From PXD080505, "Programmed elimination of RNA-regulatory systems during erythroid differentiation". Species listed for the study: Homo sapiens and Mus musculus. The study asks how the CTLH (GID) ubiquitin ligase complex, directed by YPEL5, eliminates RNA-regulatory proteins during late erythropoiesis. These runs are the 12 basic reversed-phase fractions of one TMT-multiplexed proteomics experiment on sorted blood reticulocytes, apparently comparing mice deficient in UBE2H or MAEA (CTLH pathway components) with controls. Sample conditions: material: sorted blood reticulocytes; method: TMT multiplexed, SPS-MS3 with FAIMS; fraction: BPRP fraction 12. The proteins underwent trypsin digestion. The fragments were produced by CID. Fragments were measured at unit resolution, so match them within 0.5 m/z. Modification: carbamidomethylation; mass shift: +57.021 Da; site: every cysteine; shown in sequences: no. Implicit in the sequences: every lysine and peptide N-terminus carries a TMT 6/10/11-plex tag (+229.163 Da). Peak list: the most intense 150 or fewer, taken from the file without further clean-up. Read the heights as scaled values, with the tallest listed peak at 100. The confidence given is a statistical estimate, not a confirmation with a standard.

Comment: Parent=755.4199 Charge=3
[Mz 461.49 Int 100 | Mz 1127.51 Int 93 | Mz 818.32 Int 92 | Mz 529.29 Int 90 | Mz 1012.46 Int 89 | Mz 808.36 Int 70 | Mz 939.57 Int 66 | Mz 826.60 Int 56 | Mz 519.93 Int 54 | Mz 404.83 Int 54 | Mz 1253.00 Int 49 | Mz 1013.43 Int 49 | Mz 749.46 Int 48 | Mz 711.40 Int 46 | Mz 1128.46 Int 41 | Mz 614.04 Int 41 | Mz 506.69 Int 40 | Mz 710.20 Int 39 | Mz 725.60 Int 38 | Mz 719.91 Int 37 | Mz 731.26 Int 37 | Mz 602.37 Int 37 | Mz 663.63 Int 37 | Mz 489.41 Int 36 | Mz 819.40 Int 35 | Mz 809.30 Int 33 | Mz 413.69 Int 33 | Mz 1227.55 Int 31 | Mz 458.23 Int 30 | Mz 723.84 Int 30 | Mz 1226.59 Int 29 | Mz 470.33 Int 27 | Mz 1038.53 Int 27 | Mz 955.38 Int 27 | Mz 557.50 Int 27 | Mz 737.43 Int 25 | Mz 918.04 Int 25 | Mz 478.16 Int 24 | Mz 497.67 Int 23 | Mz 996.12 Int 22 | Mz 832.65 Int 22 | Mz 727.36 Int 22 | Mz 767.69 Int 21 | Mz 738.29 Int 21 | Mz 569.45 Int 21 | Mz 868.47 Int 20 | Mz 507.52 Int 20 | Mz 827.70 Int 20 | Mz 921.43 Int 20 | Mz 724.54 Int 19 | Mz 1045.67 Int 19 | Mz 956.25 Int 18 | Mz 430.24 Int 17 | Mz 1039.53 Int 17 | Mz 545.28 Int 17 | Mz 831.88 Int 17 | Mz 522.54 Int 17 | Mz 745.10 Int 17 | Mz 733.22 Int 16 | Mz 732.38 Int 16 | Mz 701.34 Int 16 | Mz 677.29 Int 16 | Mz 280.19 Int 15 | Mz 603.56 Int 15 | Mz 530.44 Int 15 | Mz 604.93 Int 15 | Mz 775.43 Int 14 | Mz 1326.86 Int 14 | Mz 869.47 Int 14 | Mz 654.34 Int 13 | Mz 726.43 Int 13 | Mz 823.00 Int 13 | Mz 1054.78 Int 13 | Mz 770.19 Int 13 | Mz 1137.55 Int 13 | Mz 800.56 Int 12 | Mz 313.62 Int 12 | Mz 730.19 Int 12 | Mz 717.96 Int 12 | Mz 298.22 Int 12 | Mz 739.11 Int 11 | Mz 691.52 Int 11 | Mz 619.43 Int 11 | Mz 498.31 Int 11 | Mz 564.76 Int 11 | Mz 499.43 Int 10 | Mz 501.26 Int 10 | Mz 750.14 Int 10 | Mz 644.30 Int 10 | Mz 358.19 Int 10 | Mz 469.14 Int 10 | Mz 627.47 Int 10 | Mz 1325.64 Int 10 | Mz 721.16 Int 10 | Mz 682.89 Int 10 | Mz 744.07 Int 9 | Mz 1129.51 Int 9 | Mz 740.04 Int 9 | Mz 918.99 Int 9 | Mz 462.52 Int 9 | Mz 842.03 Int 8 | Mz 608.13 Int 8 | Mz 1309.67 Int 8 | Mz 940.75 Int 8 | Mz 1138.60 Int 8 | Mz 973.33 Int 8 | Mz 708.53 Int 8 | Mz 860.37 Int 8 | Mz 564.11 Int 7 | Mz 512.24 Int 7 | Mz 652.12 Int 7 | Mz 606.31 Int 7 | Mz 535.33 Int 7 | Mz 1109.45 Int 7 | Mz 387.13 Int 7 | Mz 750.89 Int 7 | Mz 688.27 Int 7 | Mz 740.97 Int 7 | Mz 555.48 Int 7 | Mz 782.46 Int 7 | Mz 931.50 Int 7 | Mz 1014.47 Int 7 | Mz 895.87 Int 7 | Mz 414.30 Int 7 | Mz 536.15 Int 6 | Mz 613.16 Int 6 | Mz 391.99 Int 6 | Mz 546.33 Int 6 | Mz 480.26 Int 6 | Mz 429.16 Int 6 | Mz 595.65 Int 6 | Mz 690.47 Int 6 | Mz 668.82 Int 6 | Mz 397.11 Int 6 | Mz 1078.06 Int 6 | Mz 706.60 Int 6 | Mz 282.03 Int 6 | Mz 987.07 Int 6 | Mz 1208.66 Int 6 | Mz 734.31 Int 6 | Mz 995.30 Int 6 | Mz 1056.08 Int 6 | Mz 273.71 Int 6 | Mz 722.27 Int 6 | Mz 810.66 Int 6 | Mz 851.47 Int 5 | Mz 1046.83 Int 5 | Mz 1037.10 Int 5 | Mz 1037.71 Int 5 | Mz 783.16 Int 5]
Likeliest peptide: AEVPVTIVVN[Deamidated]GHSEGSALVR
How sure: secure
Chemical formula: C96[13C]4H167N26[15N]O32
Backbone bonds with an ion: 17 of 19
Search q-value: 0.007
Organism: Mus musculus
Precursor neutral mass: 2263.238 Da
Peak identities:
387.13,y3+
430.24,b2+
458.23,y4+
501.26,a3+
506.69,y10++
529.29,b3+
530.44,b3+ isotope
545.28,y5+
546.33,y5+ isotope
602.37,y6+
603.56,y6+ isotope
614.04,y12++
663.63,y13++
719.91,y14++
723.84,b12++
725.60,b5+
726.43,b5+ isotope
731.26,y7+
732.38,y7+ isotope
749.46,prec-H2O+++
767.69,b13++
818.32,y8+
819.40,y8+ isotope
826.60,b6+
827.70,b6+ isotope
831.88,b14++
868.47,y17++
918.04,y18++
939.57,b7+ or b17++
955.38,y9+
956.25,y9+ isotope
996.12,b18++
1012.46,y10+
1013.43,y10+ isotope
1038.53,b8+
1039.53,b8+ isotope
1045.67,b19++
1127.51,y11+
1128.46,y11+ isotope
1137.55,b9+
1138.60,b9+ isotope
1226.59,y12+
1309.67,b11+
1325.64,y13+